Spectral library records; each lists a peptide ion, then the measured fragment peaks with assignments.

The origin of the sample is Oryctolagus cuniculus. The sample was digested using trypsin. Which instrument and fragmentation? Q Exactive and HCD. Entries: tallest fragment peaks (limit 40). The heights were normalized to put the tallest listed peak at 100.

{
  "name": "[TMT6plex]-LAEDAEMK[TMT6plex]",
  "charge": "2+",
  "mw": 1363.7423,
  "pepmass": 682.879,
  "peakList": [[230.170,100,"whole tag"],[315.259,27,"a1"],[658.360,26,"b4"],[343.254,26,"b1"],[707.395,21,"y4"],[1209.632,20],[1208.621,19],[376.275,18,"y1"],[858.435,14,"b6"],[1207.619,14],[414.290,13,"b2"],[507.315,12,"y2"],[636.356,9,"y3"],[822.423,8,"y5"],[173.149,8],[1022.495,8,"y7"],[729.397,8,"b5"],[543.330,8,"b3"],[386.296,7,"a2"],[188.159,6],[186.153,6],[989.473,6,"b7"],[230.159,5],[976.035,5],[951.463,5,"y6"],[1191.608,5],[1362.402,5],[228.633,5],[189.123,5],[175.156,5],[1403.385,5],[236.410,4],[849.432,4],[396.141,4],[280.604,4],[343.549,4],[164.016,4],[201.087,4,"internal AE"]]
}
ID confidence: very strong

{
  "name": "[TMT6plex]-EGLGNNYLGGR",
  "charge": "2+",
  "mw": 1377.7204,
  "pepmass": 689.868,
  "peakList": [[230.170,100,"whole tag"],[136.076,93,"immonium Y"],[1221.601,83],[175.119,60,"y1"],[416.233,57,"b2"],[814.421,45,"b6"],[1020.520,43,"y10"],[700.382,41,"b5"],[359.213,35,"b1"],[1220.603,31],[529.318,30,"b3"],[113.116,29],[331.218,29,"a1"],[158.092,27,"y1-NH3"],[407.714,24],[289.162,24,"y3"],[112.087,23,"immonium R-NH3"],[402.246,23,"y4"],[586.339,20,"b4"],[790.267,20],[703.653,19],[272.134,18,"y3-NH3"],[1136.443,18],[679.350,18,"y6"],[376.274,17],[501.321,16,"a3"],[714.503,15],[595.298,14],[231.212,14],[373.534,14]]
}
ID confidence: very strong